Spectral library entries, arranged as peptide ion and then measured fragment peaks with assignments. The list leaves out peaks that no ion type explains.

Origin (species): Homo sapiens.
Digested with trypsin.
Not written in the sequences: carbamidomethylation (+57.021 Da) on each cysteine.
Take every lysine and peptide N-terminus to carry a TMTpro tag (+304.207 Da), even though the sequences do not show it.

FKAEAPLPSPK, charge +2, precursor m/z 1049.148
pic 305.214 / 285 <whole tag>
pic 424.287 / 77 <a1>
pic 451.320 / 141 <y1>
pic 452.282 / 117 <b1>
pic 548.373 / 999 <y2>
pic 635.406 / 76 <y3>
pic 714.445 / 38 <y4-H2O>
pic 732.458 / 661 <y4>
pic 845.542 / 44 <y5>
pic 856.591 / 59 <a2>
pic 884.584 / 214 <b2>
pic 942.595 / 116 <y6>
pic 955.622 / 155 <b3>
pic 1013.627 / 39 <y7>
pic 1056.668 / 84 <a4>
pic 1084.665 / 387 <b4>
pic 1127.701 / 35 <a5>
pic 1155.702 / 363 <b5>
pic 1252.758 / 35 <b6>
pic 1337.845 / 67 <a7>
pic 1365.840 / 154 <b7>
pic 1366.841 / 184 <b7 isotope>
Probability correct: 99%

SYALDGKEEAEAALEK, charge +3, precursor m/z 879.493
pic 305.214 / 677 <whole tag>
pic 392.247 / 320 <b1>
pic 451.320 / 999 <y1>
pic 580.362 / 268 <y2>
pic 626.346 / 315 <b3>
pic 638.345 / 158 <y9-H2O++>
pic 693.447 / 206 <y3>
pic 739.432 / 166 <b4>
pic 764.485 / 184 <y4>
pic 835.523 / 136 <y5>
pic 854.457 / 415 <b5>
Probability correct: 99%

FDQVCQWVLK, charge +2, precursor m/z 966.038
pic 159.092 / 104 <W immonium>
pic 289.096 / 164 <internal CQ>
pic 305.214 / 487 <whole tag>
pic 424.288 / 161 <a1>
pic 451.320 / 999 <y1>
pic 452.284 / 303 <b1>
pic 475.179 / 45 <internal CQW>
pic 564.404 / 560 <y2>
pic 567.309 / 818 <b2>
pic 663.473 / 259 <y3>
pic 667.374 / 158 <a3>
pic 695.368 / 610 <b3>
pic 766.443 / 91 <a4>
pic 794.436 / 374 <b4>
pic 849.555 / 105 <y4>
pic 954.467 / 208 <b5>
pic 1054.534 / 76 <a6>
pic 1082.519 / 301 <b6>
pic 1137.650 / 80 <y6>
pic 1268.613 / 45 <b7>
Probability correct: 99%